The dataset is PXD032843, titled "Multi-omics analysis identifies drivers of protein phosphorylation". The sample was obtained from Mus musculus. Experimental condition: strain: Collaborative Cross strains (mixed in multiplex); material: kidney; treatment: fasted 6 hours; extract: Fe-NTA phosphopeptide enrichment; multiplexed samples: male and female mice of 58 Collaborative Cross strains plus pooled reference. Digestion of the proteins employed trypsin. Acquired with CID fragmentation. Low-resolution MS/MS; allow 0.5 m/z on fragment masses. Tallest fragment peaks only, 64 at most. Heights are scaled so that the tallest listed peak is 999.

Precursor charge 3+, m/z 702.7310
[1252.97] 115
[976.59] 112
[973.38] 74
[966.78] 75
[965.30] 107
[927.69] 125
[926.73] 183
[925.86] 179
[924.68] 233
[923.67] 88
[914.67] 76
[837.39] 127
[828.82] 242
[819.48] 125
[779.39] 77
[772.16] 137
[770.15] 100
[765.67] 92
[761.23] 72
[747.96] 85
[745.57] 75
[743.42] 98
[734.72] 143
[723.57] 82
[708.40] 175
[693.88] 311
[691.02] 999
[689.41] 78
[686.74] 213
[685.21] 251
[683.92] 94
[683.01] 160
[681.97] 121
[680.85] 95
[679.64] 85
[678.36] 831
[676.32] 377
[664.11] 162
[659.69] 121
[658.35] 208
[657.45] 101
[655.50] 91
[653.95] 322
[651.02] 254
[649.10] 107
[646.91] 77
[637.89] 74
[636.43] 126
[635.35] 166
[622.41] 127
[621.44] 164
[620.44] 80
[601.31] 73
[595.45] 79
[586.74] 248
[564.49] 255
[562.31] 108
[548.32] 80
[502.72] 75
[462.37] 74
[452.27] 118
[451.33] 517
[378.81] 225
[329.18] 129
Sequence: (tmtpro)-RLT(ph)VSSLQESGLK(tmtpro)
Confidence: 80%
Also possible: (tmtpro)-RLTVSS(ph)LQESGLK(tmtpro), 10%; (tmtpro)-RLTVS(ph)SLQESGLK(tmtpro), 10%
Localization is not certain.
Protein: Filamin-A (Flna, Q8BTM8) | Species: Mus musculus | Observed mass: 2105.171 Da
Assignments, assuming the first:
[1252.97] 115 "?"
[976.59] 112 "?"
[973.38] 74 "?"
[966.78] 75 "?"
[965.30] 107 "?"
[927.69] 125 "?"
[926.73] 183 "?"
[925.86] 179 "?"
[924.68] 233 "?"
[923.67] 88 "?"
[914.67] 76 "?"
[837.39] 127 "y5 or b4-NH3"
[828.82] 242 "b12²⁺"
[819.48] 125 "y5-H2O or b12-H2O²⁺"
[779.39] 77 "b12-H3PO4²⁺"
[772.16] 137 "b11²⁺"
[770.15] 100 "?"
[765.67] 92 "?"
[761.23] 72 "?"
[747.96] 85 "?"
[745.57] 75 "?"
[743.42] 98 "b10²⁺"
[734.72] 143 "?"
[723.57] 82 "?"
[708.40] 175 "y4"
[693.88] 311 "?"
[691.02] 999 "b9-H2O²⁺"
[689.41] 78 "?"
[686.74] 213 "?"
[685.21] 251 "?"
[683.92] 94 "?"
[683.01] 160 "?"
[681.97] 121 "?"
[680.85] 95 "?"
[679.64] 85 "?"
[678.36] 831 "?"
[676.32] 377 "y10²⁺"
[664.11] 162 "?"
[659.69] 121 "?"
[658.35] 208 "?"
[657.45] 101 "b3-H3PO4"
[655.50] 91 "?"
[653.95] 322 "?"
[651.02] 254 "b9-H3PO4²⁺"
[649.10] 107 "?"
[646.91] 77 "?"
[637.89] 74 "?"
[636.43] 126 "?"
[635.35] 166 "b8²⁺"
[622.41] 127 "?"
[621.44] 164 "y3"
[620.44] 80 "?"
[601.31] 73 "?"
[595.45] 79 "?"
[586.74] 248 "?"
[564.49] 255 "y2"
[562.31] 108 "b7-H2O²⁺"
[548.32] 80 "?"
[502.72] 75 "?"
[462.37] 74 "?"
[452.27] 118 "y1+i"
[451.33] 517 "y1"
[378.81] 225 "?"
[329.18] 129 "b3-H3PO4²⁺"